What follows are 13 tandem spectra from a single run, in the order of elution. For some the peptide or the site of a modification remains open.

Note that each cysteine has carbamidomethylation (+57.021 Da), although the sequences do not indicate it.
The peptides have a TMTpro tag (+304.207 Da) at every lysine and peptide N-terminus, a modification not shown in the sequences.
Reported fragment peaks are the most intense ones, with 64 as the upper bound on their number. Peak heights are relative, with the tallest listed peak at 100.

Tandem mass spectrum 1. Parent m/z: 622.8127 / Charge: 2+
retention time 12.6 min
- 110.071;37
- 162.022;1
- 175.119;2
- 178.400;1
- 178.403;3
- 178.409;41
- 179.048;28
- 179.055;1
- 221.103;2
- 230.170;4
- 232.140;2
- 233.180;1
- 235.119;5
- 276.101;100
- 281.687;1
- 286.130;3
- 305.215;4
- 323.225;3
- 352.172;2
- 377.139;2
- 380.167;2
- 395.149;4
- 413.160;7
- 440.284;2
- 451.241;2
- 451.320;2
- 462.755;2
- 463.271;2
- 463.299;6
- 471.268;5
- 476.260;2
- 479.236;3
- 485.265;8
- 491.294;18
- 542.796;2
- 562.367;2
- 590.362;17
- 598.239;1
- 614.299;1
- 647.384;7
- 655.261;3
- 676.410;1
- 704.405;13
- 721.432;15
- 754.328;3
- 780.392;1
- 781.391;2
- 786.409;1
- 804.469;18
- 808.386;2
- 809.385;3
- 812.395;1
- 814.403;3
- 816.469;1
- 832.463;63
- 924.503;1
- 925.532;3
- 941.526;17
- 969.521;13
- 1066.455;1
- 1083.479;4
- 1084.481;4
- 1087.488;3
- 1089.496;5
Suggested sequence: WVGGQHPC
Confidence: high, 99%
Monoisotopic mass: 1243.6093 Da; Precursor error: +1.3 ppm; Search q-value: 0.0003; Protein's organism: Homo sapiens; Termini: one end was not made by the enzyme
Matched peaks:
- 110.071: H immonium
- 179.048: y1
- 235.119: HP internal
- 276.101: y2
- 305.215: intact tag
- 380.167: GGQH internal
- 395.149: y3-H2O
- 413.160: y3
- 463.299: a1
- 476.260: b6-H2O 2+
- 485.265: b6 2+
- 491.294: b1
- 562.367: a2
- 590.362: b2
- 598.239: y5
- 614.299: precursor-NH3 2+
- 647.384: b3
- 655.261: y6
- 676.410: a4
- 704.405: b4
- 754.328: y7
- 804.469: a5
- 832.463: b5
- 941.526: a6
- 969.521: b6

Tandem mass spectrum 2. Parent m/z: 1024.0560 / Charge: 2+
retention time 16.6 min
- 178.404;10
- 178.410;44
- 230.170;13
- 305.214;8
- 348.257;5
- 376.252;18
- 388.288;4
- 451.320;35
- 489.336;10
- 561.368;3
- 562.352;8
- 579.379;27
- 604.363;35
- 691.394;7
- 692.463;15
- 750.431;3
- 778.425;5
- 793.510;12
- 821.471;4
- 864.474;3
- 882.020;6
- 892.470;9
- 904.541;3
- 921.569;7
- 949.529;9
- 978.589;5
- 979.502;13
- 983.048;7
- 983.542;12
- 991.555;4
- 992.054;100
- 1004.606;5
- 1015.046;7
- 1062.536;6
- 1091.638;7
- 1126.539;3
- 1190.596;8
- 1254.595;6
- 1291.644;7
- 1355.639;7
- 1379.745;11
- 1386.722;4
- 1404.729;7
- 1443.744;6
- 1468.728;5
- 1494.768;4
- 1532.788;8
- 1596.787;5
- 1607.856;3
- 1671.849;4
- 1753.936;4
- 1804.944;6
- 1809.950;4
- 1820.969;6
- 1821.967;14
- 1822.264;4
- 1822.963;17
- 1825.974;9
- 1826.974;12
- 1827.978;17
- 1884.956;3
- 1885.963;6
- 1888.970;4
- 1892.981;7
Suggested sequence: ALDSSNSM[Oxidation]QTIQK
Confidence: high, 99%
Monoisotopic mass: 2046.0913 Da; Precursor error: +3.0 ppm; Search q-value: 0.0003; Protein's organism: Homo sapiens; Termini: one end was not made by the enzyme
Matched peaks:
- 305.214: intact tag
- 348.257: a1
- 376.252: b1
- 451.320: y1
- 489.336: b2
- 561.368: y2-H2O
- 562.352: y2-NH3
- 579.379: y2
- 604.363: b3
- 691.394: b4
- 692.463: y3
- 750.431: a5
- 778.425: b5
- 793.510: y4
- 864.474: a6
- 892.470: b6
- 904.541: y5-NH3
- 921.569: y5
- 979.502: b7
- 992.054: precursor-CH4SO 2+
- 1004.606: y6-CH4SO
- 1015.046: precursor-H2O 2+
- 1062.536: b8-CH4SO
- 1091.638: y7-CH4SO
- 1126.539: b8
- 1190.596: b9-CH4SO
- 1254.595: b9
- 1291.644: b10-CH4SO
- 1355.639: b10
- 1379.745: y10-CH4SO
- 1404.729: b11-CH4SO
- 1443.744: y10
- 1468.728: b11
- 1494.768: y11-CH4SO
- 1532.788: b12-CH4SO
- 1596.787: b12
- 1607.856: y12-CH4SO
- 1671.849: y12

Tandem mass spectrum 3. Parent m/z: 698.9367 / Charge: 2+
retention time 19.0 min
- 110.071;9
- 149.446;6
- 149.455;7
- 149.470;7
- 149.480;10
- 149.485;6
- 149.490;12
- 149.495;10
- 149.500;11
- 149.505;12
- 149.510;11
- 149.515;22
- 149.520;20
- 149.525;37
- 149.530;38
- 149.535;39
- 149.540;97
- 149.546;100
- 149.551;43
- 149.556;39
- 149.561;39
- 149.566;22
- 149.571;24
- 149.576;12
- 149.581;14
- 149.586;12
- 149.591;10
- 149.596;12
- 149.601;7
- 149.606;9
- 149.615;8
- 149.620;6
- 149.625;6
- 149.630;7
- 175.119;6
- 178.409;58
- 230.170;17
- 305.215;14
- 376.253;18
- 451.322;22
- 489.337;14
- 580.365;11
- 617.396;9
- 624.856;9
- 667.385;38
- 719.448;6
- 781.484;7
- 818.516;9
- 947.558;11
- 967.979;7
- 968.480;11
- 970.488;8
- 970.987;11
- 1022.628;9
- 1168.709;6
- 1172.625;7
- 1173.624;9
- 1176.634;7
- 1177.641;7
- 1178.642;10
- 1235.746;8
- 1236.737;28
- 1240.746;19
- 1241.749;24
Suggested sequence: no reliable match

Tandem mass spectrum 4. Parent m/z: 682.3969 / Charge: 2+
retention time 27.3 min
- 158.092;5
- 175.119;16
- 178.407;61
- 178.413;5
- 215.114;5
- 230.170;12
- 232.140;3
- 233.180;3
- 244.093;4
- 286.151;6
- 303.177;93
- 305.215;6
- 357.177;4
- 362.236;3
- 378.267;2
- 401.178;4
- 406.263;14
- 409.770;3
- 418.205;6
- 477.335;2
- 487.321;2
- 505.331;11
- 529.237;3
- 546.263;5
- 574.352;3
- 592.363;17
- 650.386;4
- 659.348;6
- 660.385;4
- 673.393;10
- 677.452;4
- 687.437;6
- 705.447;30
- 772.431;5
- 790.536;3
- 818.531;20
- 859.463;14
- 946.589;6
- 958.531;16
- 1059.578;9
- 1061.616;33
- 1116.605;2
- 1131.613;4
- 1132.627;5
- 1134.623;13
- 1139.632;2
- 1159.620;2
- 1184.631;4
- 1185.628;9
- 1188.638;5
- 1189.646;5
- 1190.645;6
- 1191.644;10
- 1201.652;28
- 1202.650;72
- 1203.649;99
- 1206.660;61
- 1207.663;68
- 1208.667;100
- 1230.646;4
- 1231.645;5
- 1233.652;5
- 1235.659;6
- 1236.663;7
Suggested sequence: TVSLIQDAGR
Confidence: high, 99%
Monoisotopic mass: 1362.7792 Da; Precursor error: +0.1 ppm; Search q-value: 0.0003; Protein's organism: Homo sapiens; Termini: one end was not made by the enzyme
Matched peaks:
- 158.092: y1-NH3
- 175.119: y1
- 215.114: y2-NH3
- 232.140: y2
- 244.093: DAG internal
- 286.151: y3-NH3
- 303.177: y3
- 305.215: intact tag
- 357.177: IQD internal
- 378.267: a1
- 401.178: y4-NH3
- 406.263: b1
- 418.205: y4
- 477.335: a2
- 487.321: b2-H2O
- 505.331: b2
- 529.237: y5-NH3
- 546.263: y5
- 574.352: b3-H2O
- 592.363: b3
- 659.348: y6
- 673.393: precursor-H2O 2+
- 677.452: a4
- 687.437: b4-H2O
- 705.447: b4
- 772.431: y7
- 790.536: a5
- 818.531: b5
- 859.463: y8
- 946.589: b6
- 958.531: y9
- 1061.616: b7

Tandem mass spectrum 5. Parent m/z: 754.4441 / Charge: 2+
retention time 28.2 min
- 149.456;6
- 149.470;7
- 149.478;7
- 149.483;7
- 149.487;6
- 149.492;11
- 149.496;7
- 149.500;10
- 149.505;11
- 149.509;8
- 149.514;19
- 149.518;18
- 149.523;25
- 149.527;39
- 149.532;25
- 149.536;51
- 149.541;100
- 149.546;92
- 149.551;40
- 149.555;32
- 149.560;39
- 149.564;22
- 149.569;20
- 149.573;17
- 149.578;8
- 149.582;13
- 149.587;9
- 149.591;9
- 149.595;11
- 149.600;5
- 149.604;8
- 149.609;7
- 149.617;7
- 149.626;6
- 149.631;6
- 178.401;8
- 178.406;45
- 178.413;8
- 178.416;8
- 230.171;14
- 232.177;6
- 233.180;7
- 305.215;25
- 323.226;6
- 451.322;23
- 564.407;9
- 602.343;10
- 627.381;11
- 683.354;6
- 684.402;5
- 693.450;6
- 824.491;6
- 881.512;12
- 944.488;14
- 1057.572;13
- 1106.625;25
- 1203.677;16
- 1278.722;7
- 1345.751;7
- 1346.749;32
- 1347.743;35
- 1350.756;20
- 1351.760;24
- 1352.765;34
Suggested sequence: PPQGMEIK
Confidence: fairly high, 90%
Monoisotopic mass: 1506.8725 Da; Precursor error: +0.7 ppm; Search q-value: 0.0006; Protein's organism: Homo sapiens
Matched peaks:
- 305.215: intact tag
- 451.322: y1
- 564.407: y2
- 627.381: b3
- 684.402: b4
- 693.450: y3
- 824.491: y4
- 881.512: y5
- 944.488: b6
- 1057.572: b7
- 1106.625: y7

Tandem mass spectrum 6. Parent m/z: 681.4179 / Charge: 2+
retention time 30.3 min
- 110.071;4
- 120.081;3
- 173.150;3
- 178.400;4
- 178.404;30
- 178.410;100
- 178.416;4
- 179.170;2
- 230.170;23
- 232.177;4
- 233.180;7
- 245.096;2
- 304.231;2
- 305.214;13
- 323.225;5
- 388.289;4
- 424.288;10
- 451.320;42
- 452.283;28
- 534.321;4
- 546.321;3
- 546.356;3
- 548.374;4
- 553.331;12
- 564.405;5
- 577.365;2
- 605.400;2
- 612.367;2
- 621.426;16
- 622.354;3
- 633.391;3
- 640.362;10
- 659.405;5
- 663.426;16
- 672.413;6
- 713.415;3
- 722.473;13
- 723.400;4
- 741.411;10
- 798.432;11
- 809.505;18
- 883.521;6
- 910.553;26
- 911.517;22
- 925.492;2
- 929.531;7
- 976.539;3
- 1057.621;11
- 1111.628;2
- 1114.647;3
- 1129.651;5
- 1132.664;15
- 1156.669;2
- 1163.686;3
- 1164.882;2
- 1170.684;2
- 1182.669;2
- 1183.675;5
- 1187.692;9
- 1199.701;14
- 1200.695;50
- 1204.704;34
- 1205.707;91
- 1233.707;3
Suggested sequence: FTSTGLK
Confidence: high, 99%
Monoisotopic mass: 1360.8211 Da; Precursor error: +0.1 ppm; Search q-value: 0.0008; Protein's organism: Homo sapiens; Termini: one end was not made by the enzyme
Matched peaks:
- 120.081: F immonium
- 305.214: intact tag
- 424.288: a1
- 451.320: y1
- 452.283: b1
- 553.331: b2
- 564.405: y2
- 612.367: a3
- 621.426: y3
- 622.354: b3-H2O
- 640.362: b3
- 672.413: precursor-H2O 2+
- 713.415: a4
- 722.473: y4
- 723.400: b4-H2O
- 741.411: b4
- 798.432: b5
- 809.505: y5
- 883.521: a6
- 910.553: y6
- 911.517: b6

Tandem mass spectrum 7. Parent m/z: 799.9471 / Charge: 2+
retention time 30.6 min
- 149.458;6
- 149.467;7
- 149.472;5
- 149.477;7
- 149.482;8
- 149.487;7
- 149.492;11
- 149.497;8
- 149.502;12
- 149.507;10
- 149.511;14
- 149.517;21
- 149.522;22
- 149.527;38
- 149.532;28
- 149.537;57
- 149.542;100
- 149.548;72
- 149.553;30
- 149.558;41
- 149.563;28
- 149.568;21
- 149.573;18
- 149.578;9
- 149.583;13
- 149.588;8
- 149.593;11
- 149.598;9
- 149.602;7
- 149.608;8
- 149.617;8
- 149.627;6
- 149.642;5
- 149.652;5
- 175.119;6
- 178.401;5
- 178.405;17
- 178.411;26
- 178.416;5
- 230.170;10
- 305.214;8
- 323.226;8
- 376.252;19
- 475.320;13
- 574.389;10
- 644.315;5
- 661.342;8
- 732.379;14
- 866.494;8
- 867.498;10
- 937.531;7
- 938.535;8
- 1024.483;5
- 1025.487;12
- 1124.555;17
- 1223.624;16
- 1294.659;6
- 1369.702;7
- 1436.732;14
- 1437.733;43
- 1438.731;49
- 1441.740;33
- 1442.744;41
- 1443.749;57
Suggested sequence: AVVYEAPGFQGR picked at isotope +1
Confidence: low, 60%
Matched peaks:
- 175.119: y1
- 305.214: intact tag
- 376.252: b1
- 475.320: b2
- 574.389: b3
- 644.315: y6-NH3
- 661.342: y6
- 732.379: y7
- 866.494: b5
- 867.498: b5 M+1
- 937.531: b6
- 938.535: b6 M+1
- 1024.483: y9
- 1025.487: y9 M+1

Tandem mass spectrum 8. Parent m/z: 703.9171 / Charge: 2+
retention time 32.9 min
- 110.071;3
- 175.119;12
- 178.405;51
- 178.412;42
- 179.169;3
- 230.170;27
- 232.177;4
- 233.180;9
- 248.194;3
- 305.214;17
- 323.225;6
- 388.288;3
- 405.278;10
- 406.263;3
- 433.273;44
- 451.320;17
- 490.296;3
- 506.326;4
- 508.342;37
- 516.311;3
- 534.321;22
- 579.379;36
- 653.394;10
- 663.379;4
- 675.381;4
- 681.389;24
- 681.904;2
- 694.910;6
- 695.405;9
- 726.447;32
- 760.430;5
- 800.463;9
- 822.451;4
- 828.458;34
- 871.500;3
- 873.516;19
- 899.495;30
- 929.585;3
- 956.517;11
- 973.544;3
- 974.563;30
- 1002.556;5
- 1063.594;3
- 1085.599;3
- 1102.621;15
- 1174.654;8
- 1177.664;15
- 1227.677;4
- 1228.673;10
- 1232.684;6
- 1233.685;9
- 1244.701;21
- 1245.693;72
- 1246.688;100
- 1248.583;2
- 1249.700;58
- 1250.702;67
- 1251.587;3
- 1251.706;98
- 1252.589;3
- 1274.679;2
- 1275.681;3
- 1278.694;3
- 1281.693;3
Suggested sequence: QTFFAGK
Confidence: high, 99%
Monoisotopic mass: 1405.8215 Da; Precursor error: -1.3 ppm; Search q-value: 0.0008; Protein's organism: Homo sapiens; Termini: one end was not made by the enzyme
Matched peaks:
- 305.214: intact tag
- 405.278: a1
- 433.273: b1
- 451.320: y1
- 506.326: a2
- 508.342: y2
- 516.311: b2-H2O
- 534.321: b2
- 579.379: y3
- 653.394: a3
- 663.379: b3-H2O
- 681.389: b3
- 694.910: precursor-H2O 2+
- 695.405: precursor-NH3 2+
- 726.447: y4
- 800.463: a4
- 828.458: b4
- 871.500: a5
- 873.516: y5
- 899.495: b5
- 956.517: b6
- 974.563: y6

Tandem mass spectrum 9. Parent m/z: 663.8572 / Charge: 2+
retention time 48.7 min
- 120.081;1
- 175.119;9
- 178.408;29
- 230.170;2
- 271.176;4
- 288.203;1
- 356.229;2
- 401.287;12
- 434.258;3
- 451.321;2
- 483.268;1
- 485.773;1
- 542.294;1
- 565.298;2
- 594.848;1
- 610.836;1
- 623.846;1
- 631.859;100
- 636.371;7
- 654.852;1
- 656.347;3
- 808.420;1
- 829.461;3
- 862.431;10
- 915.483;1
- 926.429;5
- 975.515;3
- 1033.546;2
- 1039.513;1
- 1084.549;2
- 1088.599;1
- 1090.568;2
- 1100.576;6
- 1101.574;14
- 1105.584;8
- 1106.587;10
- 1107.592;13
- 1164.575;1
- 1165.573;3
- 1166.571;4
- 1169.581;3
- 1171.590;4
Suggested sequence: EMVM[Oxidation]DILR
Confidence: fairly high, 95%
Competing matches: EM[Oxidation]VMDILR (very low, 5%)
Monoisotopic mass: 1325.7008 Da; Precursor error: -0.7 ppm; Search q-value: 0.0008; Protein's organism: Homo sapiens; Termini: one end was not made by the enzyme
Matched peaks under the best match:
- 175.119: y1
- 271.176: y2-NH3
- 288.203: y2
- 401.287: y3
- 434.258: b1
- 565.298: b2
- 631.859: precursor-CH4SO 2+
- 636.371: a3
- 654.852: precursor-H2O 2+
- 829.461: y7-CH4SO
- 862.431: b5-CH4SO
- 926.429: b5
- 975.515: b6-CH4SO
- 1039.513: b6
- 1088.599: b7-CH4SO

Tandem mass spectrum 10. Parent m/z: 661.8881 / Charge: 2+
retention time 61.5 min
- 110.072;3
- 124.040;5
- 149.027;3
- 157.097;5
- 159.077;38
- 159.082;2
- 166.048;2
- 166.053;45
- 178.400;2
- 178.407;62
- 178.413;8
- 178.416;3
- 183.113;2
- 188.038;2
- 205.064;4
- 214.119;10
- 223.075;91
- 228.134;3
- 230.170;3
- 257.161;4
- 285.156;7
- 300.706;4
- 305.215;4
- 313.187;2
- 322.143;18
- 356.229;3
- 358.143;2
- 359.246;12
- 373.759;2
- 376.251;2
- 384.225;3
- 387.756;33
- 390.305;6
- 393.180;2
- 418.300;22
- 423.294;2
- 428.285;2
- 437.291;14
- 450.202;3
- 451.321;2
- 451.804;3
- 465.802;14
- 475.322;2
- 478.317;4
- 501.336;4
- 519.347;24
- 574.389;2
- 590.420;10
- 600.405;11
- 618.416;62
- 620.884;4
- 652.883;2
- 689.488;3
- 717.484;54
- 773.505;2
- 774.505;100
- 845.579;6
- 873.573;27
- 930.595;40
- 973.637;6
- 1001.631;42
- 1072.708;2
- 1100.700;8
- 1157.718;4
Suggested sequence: ITVVGVGAVGM[Oxidation]
Confidence: high, 99%
Monoisotopic mass: 1321.7600 Da; Precursor error: +1.2 ppm; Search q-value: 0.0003; Protein's organism: Homo sapiens; Termini: one end was not made by the enzyme
Matched peaks:
- 157.097: VG internal
- 159.077: y2-CH4SO
- 166.053: y1
- 205.064: y2-H2O
- 214.119: GVG internal
- 223.075: y2
- 228.134: VGA internal
- 285.156: GVGA internal
- 305.215: intact tag
- 313.187: VGVG internal
- 322.143: y3
- 390.305: a1
- 393.180: y4
- 418.300: b1
- 450.202: y5
- 501.336: b2-H2O
- 519.347: b2
- 590.420: a3
- 600.405: b3-H2O
- 618.416: b3
- 652.883: precursor-H2O 2+
- 689.488: a4
- 717.484: b4
- 774.505: b5
- 845.579: a6
- 873.573: b6
- 930.595: b7
- 973.637: a8
- 1001.631: b8
- 1072.708: a9
- 1100.700: b9
- 1157.718: b10

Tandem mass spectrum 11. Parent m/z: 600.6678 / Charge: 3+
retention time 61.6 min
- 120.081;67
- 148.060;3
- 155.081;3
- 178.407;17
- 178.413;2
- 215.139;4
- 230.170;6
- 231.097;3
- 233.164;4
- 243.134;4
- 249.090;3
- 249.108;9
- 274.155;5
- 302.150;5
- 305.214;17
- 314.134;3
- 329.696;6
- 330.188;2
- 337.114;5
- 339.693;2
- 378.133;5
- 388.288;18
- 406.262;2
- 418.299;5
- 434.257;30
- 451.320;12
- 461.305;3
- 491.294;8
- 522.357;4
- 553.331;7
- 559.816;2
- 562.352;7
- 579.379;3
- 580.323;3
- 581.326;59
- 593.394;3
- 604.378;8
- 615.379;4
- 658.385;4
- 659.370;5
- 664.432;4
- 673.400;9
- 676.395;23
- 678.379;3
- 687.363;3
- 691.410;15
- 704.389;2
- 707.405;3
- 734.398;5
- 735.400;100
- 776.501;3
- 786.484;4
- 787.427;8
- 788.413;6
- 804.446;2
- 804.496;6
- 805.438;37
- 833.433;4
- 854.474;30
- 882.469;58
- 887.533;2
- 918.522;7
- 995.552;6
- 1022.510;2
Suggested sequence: EFPGFLEN[Ammonia-loss]QK
Confidence: medium, 70%
Matched peaks:
- 120.081: F immonium
- 155.081: PG internal
- 215.139: LE-CO internal
- 243.134: LE internal
- 302.150: FPG internal
- 305.214: intact tag
- 330.188: y3-NH3 2+
- 406.262: a1
- 434.257: b1
- 451.320: y1
- 553.331: a2
- 562.352: y2-NH3
- 579.379: y2
- 581.326: b2
- 658.385: y3-H2O
- 659.370: y3-NH3
- 676.395: y3
- 678.379: b3
- 707.405: a4
- 735.400: b4
- 787.427: y4-H2O
- 788.413: y4-NH3
- 805.438: y4
- 854.474: a5
- 882.469: b5
- 918.522: y5
- 995.552: b6

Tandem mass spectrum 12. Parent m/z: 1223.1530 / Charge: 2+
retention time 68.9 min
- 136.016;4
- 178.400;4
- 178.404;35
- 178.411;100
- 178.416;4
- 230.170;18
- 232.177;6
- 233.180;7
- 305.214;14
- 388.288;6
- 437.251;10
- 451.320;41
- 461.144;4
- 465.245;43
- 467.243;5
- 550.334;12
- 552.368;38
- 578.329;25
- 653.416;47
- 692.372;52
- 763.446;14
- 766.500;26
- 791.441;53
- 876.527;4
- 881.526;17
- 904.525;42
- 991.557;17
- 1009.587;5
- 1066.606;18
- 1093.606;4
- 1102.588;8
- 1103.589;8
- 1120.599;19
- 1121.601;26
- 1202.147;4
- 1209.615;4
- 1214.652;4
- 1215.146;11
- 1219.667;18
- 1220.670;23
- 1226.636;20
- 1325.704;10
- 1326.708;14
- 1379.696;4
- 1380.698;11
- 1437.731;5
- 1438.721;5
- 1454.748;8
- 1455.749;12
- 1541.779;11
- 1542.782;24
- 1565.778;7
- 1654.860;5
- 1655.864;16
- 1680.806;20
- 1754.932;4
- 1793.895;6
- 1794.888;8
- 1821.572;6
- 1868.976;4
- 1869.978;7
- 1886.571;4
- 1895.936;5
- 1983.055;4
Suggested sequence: CINVLSEVCGQDITTK
Confidence: high, 99%
Monoisotopic mass: 2444.2900 Da; Precursor error: +0.6 ppm; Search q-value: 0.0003; Protein's organism: Homo sapiens; Termini: one end was not made by the enzyme
Matched peaks:
- 305.214: intact tag
- 437.251: a1
- 451.320: y1
- 461.144: CGQD internal
- 465.245: b1
- 550.334: a2
- 552.368: y2
- 578.329: b2
- 653.416: y3
- 692.372: b3
- 763.446: a4
- 766.500: y4
- 791.441: b4
- 876.527: a5
- 881.526: y5
- 904.525: b5
- 991.557: b6
- 1009.587: y6
- 1066.606: y7
- 1102.588: b7-H2O
- 1103.589: b7-H2O M+1
- 1120.599: b7
- 1121.601: b7 M+1
- 1209.615: y8-NH3
- 1219.667: b8
- 1220.670: b8 M+1
- 1226.636: y8
- 1325.704: y9
- 1326.708: y9 M+1
- 1379.696: b9
- 1437.731: y10-NH3
- 1454.748: y10
- 1455.749: y10 M+1
- 1541.779: y11
- 1654.860: y12

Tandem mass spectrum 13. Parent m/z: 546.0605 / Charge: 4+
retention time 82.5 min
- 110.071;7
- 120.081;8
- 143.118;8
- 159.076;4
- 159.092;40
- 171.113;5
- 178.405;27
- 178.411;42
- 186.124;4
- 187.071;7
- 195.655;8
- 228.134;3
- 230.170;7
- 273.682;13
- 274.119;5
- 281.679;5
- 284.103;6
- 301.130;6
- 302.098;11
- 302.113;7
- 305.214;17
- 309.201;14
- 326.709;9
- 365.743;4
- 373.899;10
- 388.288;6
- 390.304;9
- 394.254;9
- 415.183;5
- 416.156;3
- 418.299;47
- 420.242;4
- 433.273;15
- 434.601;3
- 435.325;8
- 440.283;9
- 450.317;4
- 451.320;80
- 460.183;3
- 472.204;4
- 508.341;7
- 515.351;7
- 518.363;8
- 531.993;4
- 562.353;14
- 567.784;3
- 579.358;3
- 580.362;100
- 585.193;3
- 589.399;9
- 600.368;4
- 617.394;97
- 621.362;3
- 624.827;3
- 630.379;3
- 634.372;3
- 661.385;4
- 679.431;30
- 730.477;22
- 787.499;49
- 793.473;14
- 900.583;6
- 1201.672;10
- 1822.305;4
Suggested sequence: IQALGLGEDWNVEK picked at isotope +1
Confidence: high, 99%
Monoisotopic mass: 2179.2134 Da; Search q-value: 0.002; Protein's organism: Homo sapiens
Matched peaks:
- 143.118: LG-CO internal
- 159.076: GE-CO internal
- 159.092: W immonium
- 171.113: LG internal
- 187.071: GE internal
- 228.134: GLG internal
- 274.119: DW-CO internal
- 281.679: y2-H2O 2+
- 301.130: WN internal
- 302.098: GED internal
- 302.113: DW internal
- 305.214: intact tag
- 390.304: a1
- 415.183: LGED internal
- 416.156: DWN internal
- 418.299: b1
- 451.320: y1
- 518.363: a2
- 562.353: y2-H2O
- 580.362: y2
- 589.399: a3
- 600.368: b3-NH3
- 617.394: b3
- 679.431: y3
- 730.477: b4
- 787.499: b5
- 793.473: y4
- 900.583: b6
- 1201.672: b9

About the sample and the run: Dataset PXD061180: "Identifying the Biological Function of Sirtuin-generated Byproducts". The sample was taken from Homo sapiens. The sample: strain: HCT116; material: cell lysate; extract: soluble fraction after 48-58 °C heat gradient; multiplexed treatments: water control, O-acetyl-ADP-ribose, ADP-ribose, nicotinamide, NAD, AMP (1 mM each). Digestion protease: trypsin. For these measurements the instrument was Orbitrap Fusion Lumos and fragmentation was done by HCD.